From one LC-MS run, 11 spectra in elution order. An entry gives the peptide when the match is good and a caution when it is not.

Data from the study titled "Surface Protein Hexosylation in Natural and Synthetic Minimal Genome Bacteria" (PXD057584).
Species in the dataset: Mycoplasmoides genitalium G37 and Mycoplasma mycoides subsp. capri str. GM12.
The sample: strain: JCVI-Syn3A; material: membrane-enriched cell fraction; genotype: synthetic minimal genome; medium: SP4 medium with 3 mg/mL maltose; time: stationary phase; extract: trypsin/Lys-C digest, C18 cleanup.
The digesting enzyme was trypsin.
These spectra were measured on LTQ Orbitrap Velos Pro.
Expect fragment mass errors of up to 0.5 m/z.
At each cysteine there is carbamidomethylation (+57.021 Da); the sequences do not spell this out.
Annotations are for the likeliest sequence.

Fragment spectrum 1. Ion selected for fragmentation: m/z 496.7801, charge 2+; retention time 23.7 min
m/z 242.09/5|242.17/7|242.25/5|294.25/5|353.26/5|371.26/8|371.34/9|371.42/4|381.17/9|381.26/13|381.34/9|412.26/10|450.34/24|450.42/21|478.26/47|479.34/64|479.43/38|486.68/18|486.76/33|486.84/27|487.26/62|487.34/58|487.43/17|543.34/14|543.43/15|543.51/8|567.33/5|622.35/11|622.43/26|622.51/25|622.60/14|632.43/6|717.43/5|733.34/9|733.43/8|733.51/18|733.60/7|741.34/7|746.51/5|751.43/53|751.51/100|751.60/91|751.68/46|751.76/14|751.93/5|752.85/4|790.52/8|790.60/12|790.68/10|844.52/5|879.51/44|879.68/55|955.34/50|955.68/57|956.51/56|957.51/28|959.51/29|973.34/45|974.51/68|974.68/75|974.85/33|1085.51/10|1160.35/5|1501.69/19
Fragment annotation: b2 (242.17); b3-H2O (353.26); b3 (371.34); y3 (450.34); prec-H2O^2+ (487.34); b5 (543.43); y5 (622.43); y6-H2O (733.51); y6 (751.51); a7 (790.60); y7 (879.68)
Candidate peptides:
- IKEGDKFR (confidence 90%)
Theoretical neutral mass: 991.5451 Da

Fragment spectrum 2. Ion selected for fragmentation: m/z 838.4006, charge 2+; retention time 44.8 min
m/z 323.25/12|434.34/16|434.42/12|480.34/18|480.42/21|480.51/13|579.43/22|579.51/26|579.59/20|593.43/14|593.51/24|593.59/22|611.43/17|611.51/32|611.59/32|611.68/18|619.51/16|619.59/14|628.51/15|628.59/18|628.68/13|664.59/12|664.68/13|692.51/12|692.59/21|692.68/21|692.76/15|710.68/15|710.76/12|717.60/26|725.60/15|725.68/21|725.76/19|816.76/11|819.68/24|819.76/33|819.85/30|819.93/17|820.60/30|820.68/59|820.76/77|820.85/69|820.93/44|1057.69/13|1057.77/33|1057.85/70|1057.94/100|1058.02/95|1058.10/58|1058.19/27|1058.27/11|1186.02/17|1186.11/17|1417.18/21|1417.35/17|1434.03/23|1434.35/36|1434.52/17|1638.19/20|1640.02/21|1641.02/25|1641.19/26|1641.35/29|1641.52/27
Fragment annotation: y11^2+ (593.51); b5 (619.51); y13^2+ (717.60); y7 (816.76); y10 (1057.94); y11 (1186.02); y13 (1434.03)
Candidate peptides:
- IETM(+15.99)QPGSAEVNVER (confidence 90%)
Theoretical neutral mass: 1674.7883 Da

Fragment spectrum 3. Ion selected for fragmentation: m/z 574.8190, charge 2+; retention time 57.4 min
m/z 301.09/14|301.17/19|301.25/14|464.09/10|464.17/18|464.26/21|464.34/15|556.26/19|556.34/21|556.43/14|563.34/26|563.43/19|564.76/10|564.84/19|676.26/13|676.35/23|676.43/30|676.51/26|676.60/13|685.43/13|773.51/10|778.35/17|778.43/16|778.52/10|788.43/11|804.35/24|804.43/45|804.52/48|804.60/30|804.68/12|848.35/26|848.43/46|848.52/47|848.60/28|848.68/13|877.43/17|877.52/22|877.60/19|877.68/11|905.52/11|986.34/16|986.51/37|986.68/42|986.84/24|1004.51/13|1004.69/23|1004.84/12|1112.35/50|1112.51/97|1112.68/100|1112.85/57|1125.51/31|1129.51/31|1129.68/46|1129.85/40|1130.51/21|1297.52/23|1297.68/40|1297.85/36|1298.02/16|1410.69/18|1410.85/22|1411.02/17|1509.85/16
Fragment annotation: y3 (301.17); y4 (464.26); y5 (563.34); y6 (676.43); b7 (685.43); y7 (804.52); b8 (848.52); b9 (905.52); y9 (1004.69)
Candidate peptides:
- GSSLQIVYGPK (confidence 90%)
Theoretical neutral mass: 1147.6237 Da

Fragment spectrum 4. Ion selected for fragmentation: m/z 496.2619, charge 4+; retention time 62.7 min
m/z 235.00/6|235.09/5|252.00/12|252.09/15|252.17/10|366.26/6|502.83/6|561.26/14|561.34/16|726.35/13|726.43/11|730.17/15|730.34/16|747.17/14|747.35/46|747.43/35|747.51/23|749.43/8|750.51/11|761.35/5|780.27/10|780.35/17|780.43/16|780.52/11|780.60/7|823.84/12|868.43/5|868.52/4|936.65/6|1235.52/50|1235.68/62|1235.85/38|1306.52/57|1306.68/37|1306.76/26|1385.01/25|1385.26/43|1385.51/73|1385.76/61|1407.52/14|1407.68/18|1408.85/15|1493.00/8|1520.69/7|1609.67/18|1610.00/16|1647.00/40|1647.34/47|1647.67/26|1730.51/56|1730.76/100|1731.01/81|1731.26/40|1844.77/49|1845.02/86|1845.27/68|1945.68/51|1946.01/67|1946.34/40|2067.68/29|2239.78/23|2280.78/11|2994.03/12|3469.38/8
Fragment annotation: b2-NH3 (235.00); b2 (252.09); y5 (561.34); y6-NH3 (730.34); y6 (747.35); y13^2+ (761.35); b14-H2O^2+ or b14-NH3^2+ (823.84); b15^2+ (868.43); b11 (1235.68); y11 (1306.52); y12 (1407.68); y12 M+1 (1408.85); y13 (1520.69); y15 (1730.76); y16 (1845.02)
Candidate peptides:
- HNPLLTHSTPHWEIATK (confidence 99%)
Theoretical neutral mass: 1981.0170 Da

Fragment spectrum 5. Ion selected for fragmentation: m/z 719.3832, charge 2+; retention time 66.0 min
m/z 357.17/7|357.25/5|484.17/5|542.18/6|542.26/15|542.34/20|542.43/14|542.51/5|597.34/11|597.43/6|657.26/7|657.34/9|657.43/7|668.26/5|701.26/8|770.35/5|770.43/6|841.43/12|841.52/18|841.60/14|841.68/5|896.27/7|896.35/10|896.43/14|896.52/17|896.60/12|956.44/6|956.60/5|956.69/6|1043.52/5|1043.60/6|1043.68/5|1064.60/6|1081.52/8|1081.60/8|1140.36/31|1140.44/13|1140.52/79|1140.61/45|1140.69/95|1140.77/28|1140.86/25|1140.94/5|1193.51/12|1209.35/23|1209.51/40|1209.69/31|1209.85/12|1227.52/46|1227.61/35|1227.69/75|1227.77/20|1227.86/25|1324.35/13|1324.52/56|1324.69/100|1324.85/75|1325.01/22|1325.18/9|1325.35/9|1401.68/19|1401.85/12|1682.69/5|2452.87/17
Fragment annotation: y3 (357.17); y5 (542.34); b6 (597.34); y6 (657.34); b7 (668.26); y7 (770.43); y8 (841.52); b9 (896.52); y9 (956.44); y10 (1043.60); b11-NH3 (1064.60); b11 (1081.52); y11 (1140.69); y12 (1227.69); y13 (1324.69)
Candidate peptides:
- IPSPSDAIDNAPLK (confidence 99%)
Theoretical neutral mass: 1436.7511 Da

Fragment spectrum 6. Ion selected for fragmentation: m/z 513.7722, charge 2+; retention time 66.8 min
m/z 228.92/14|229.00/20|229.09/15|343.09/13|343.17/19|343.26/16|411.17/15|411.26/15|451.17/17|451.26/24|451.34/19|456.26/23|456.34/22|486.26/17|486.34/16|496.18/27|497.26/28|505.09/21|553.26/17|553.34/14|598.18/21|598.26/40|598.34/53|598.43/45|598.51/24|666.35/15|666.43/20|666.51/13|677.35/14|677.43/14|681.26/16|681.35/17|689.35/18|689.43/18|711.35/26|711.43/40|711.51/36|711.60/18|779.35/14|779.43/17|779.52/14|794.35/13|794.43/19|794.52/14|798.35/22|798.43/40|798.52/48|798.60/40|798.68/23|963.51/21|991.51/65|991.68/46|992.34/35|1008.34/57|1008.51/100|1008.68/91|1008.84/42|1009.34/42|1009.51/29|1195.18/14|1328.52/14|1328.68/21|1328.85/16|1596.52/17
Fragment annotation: b2 (229.00); b4-H2O (411.26); y3 (451.26); prec-H2O^2+ (505.09); y4 (598.34); y5 (711.43); y6 (798.52)
Candidate peptides:
- NNSLFYIR (confidence 90%)
Theoretical neutral mass: 1025.5294 Da

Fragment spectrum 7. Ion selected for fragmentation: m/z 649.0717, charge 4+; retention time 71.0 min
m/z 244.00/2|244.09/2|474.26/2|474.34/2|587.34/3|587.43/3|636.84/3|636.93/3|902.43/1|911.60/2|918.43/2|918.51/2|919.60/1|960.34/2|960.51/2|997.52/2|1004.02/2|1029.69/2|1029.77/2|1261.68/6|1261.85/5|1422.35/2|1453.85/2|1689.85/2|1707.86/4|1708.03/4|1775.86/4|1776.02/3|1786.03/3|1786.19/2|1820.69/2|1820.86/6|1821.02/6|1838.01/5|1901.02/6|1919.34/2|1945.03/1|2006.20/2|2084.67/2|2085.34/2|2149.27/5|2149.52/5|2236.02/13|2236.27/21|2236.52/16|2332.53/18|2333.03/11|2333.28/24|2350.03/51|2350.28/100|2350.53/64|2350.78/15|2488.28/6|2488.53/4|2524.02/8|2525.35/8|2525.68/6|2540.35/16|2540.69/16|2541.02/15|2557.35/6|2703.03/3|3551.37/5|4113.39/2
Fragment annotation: b2 (244.09); y4 (474.26); y5 (587.43); b15-H2O (1689.85); b15 (1707.86); b16 (1820.69); y18 (2149.27); y19 (2236.27); y20-NH3 (2333.28); y20 (2350.28)
Candidate peptides:
- DQNSQEAHESIRPTNIWLTPEK (confidence 90%)
Theoretical neutral mass: 2592.2568 Da

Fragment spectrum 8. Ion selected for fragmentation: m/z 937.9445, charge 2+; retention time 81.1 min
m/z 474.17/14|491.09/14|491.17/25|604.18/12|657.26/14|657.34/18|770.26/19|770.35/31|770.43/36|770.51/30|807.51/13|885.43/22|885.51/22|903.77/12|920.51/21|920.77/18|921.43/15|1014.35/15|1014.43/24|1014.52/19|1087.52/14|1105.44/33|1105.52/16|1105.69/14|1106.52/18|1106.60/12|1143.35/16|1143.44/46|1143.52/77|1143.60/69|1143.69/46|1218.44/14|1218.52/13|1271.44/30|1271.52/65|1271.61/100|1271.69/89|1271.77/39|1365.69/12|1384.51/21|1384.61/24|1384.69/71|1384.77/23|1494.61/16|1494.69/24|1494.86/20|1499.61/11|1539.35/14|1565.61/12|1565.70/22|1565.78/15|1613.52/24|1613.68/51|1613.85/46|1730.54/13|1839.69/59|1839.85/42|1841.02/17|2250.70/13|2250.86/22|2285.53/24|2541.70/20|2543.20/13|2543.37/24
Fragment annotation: b4-NH3 (474.17); b4 (491.17); b5 (604.18); y5 (657.34); y6 (770.43); y13^2+ (807.51); y7 (885.51); y8 (1014.43); b9-H2O (1087.52); b9 (1105.44); y9 (1143.52); b10 (1218.44); y10 (1271.61); b11 (1365.69); y11 (1384.69); b12 (1494.69); y12 (1499.61); b13 (1565.70); y13 (1613.68)
Candidate peptides:
- NFNDIKEEDIFEAYK (confidence 99%)
Theoretical neutral mass: 1873.8734 Da

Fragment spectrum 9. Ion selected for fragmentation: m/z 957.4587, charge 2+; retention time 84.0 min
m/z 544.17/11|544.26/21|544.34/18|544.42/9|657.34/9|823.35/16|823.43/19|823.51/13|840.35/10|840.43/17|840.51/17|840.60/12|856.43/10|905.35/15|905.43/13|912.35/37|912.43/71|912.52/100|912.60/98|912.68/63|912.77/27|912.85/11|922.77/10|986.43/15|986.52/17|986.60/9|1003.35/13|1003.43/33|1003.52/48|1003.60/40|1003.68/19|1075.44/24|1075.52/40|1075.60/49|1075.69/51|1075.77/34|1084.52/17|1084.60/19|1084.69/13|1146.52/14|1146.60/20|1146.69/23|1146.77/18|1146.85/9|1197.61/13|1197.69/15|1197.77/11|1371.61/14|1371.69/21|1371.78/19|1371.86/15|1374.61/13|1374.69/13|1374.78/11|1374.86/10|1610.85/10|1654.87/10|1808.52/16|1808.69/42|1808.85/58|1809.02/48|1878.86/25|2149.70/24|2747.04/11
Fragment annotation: y8 (856.43); y10 (1084.60); y11 (1197.69)
Candidate peptides:
- NVDCDIIDLNLGCPAPK (confidence 60%)

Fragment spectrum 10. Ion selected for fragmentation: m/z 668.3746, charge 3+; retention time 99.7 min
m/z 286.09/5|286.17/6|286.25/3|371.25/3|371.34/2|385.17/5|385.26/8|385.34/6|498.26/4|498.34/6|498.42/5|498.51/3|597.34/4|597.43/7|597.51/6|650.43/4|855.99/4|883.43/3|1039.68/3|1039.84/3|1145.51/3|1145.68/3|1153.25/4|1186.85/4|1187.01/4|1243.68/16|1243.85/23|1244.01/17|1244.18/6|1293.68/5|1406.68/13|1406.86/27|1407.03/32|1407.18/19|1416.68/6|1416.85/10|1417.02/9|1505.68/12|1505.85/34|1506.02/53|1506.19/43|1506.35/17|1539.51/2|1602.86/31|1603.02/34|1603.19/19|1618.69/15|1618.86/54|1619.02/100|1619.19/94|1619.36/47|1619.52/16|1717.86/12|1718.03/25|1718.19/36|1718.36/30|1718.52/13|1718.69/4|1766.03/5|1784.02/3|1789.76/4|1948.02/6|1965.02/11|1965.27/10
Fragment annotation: b3 (286.17); b4 (385.26); b5 (498.34); b6 (597.43); y9 (1039.84); y10 (1187.01); y11 (1243.85); y12 (1407.03); y13 (1506.02); y14 (1619.02); y15 (1718.19)
Candidate peptides:
- DGLVIVYGFNVRPDAIVR (confidence 90%)
Theoretical neutral mass: 2002.1000 Da

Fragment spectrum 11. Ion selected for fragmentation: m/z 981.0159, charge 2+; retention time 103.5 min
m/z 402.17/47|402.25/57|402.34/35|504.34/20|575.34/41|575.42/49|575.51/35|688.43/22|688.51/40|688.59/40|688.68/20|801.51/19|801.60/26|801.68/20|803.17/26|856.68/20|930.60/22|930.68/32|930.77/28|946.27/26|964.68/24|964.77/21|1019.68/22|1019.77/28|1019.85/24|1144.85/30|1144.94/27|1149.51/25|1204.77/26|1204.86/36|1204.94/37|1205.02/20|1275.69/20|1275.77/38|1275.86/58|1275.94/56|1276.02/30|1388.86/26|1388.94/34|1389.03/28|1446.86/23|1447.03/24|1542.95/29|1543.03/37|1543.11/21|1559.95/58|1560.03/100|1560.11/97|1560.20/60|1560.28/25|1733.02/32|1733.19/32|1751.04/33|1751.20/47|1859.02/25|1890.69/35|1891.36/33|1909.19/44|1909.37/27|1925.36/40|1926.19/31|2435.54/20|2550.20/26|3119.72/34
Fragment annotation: y4 (402.25); y8 (856.68); y9 (1019.77); y11 (1204.94); y12 (1275.86); y13 (1388.94); b13 (1447.03); b14-NH3 (1542.95); b14 (1560.03)
Candidate peptides:
- NDEITLANAYIDLIPSAK (confidence 90%)
Theoretical neutral mass: 1960.0153 Da